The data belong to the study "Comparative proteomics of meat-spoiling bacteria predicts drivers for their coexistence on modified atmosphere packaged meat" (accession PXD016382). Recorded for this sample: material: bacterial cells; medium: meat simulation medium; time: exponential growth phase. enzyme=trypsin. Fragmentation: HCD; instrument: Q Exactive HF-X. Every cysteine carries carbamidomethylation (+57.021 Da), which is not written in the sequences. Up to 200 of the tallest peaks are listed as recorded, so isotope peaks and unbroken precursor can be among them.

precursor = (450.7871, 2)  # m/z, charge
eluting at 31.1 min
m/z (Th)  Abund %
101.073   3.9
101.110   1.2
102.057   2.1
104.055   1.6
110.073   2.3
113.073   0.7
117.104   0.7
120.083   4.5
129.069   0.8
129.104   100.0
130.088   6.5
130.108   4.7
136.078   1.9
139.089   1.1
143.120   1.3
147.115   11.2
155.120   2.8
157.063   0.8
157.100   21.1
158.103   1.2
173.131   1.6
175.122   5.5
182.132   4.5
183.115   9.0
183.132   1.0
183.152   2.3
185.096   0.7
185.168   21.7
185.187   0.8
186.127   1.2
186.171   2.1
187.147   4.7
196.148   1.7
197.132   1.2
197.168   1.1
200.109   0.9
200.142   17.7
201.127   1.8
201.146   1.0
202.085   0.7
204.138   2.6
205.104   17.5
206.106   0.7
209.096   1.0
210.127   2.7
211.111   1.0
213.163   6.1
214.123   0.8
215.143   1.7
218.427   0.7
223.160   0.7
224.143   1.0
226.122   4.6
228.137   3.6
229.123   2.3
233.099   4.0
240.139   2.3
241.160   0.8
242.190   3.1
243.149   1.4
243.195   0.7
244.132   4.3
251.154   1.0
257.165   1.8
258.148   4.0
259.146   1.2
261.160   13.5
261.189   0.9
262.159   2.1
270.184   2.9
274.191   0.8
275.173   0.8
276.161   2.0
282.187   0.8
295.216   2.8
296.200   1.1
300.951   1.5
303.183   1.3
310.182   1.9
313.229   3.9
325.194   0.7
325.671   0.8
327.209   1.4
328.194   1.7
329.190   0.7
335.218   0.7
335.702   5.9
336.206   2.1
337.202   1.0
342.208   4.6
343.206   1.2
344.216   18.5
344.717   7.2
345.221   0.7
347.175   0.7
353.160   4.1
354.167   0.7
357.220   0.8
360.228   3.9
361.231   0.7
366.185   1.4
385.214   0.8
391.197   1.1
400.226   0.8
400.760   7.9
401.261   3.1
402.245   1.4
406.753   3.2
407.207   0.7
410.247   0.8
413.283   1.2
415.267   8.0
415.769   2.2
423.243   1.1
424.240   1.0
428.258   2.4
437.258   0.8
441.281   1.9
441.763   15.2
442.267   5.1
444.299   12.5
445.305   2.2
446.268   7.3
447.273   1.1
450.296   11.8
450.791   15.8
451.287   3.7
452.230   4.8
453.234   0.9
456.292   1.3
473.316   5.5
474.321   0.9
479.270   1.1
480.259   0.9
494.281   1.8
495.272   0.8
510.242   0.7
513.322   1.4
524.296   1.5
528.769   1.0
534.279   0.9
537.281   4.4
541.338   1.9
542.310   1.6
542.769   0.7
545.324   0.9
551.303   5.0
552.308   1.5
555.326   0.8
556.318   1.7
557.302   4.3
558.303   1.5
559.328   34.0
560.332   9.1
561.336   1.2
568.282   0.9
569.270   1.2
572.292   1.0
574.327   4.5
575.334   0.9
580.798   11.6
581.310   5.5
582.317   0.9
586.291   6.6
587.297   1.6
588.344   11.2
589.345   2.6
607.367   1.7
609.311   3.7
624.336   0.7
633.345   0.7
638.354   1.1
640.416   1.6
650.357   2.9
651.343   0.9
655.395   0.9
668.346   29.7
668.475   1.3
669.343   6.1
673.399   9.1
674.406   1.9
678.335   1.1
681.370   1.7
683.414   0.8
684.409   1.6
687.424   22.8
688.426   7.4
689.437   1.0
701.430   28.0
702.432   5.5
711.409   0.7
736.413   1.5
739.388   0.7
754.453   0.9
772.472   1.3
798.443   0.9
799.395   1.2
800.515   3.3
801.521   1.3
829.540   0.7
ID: AKIDLVNK, 99%
Mods: none | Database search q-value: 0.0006 | Neutral mass: 899.560 Da | Residues the ladder does not order: none
Labelled peaks:
- 147.12: y1
- 261.16: y2
- 360.23: y3
- 473.32: y4
- 588.34: y5
- 701.43: y6
- 415.27: y7^2+
- 200.14: b2
- 313.23: b3
- 428.26: b4
- 541.34: b5
- 640.42: b6
- 754.45: b7
- 129.10: y1-H2O
- 130.09: y1-NH3
- 243.15: y2-H2O
- 244.13: y2-NH3
- 343.21: y3-NH3
- 456.29: y4-NH3
- 683.41: y6-H2O
- 684.41: y6-NH3
- 406.75: y7-NH3^2+
- 182.13: b2-H2O
- 183.12: b2-NH3
- 295.22: b3-H2O
- 296.20: b3-NH3
- 410.25: b4-H2O
- 328.19: int DLV
- 342.21: int IDL
- 357.22: int KID
- 441.28: int IDLV
- 101.11: immonium K
- 130.11: y1-H2O iso1
- 183.13: b2-H2O iso1
- 201.15: b2 iso1
- 361.23: y3 iso1
- 415.77: y7^2+ iso1
- 474.32: y4 iso1
- 589.35: y5 iso1
- 702.43: y6 iso1
Further peaks fit a co-eluting peptide: QVVQGLEK [z=2] - b2 228.14, y2 276.16, b3 327.21, y4 446.27, y5 574.33, y6 673.40, y7 772.47